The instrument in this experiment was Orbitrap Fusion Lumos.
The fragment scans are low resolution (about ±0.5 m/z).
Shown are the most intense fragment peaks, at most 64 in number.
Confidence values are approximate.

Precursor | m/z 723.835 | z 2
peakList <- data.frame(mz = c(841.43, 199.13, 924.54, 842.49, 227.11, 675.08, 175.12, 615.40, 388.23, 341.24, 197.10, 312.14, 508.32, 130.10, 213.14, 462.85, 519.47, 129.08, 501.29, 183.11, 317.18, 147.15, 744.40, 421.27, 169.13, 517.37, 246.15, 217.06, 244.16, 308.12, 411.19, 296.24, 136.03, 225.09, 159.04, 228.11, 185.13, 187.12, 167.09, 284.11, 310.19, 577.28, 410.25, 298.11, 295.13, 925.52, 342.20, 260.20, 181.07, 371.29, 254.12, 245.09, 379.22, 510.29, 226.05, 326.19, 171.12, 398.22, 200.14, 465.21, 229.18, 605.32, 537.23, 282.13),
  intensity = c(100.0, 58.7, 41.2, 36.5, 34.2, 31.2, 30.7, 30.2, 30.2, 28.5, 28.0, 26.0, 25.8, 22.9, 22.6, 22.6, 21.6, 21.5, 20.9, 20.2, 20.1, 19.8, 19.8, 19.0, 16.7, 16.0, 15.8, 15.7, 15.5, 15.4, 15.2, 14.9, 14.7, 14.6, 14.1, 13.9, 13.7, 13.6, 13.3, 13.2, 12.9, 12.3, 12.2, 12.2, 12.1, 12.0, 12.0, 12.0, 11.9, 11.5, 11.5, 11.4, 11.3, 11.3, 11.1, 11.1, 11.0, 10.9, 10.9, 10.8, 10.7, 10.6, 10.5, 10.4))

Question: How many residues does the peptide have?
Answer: The peptide is 13 residues long.

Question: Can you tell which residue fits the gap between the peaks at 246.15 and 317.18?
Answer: Subtraction gives 71.03, which matches the residue mass of alanine (A) (71.04).

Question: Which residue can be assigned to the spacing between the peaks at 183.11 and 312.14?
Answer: Difference 129.03, in line with glutamate (E) (residue mass 129.04).

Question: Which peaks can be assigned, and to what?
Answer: 175.12 y1; 183.11 b2; 246.15 y2; 284.11 a3; 312.14 b3; 317.18 y3; 388.23 y4; 421.27 y8++; 501.29 y5; 508.32 b5-H3PO4; 605.32 b6-H3PO4; 615.40 y6; 675.08 precursor-H3PO4++; 744.40 y7; 841.43 y8; 842.49 y8 isotope; 924.54 y9-H3PO4; 925.52 y9-H3PO4 isotope

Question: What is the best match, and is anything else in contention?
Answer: (-18.01)-EAELT(+79.97)PENIAAAR
Certainty: near certain, 99%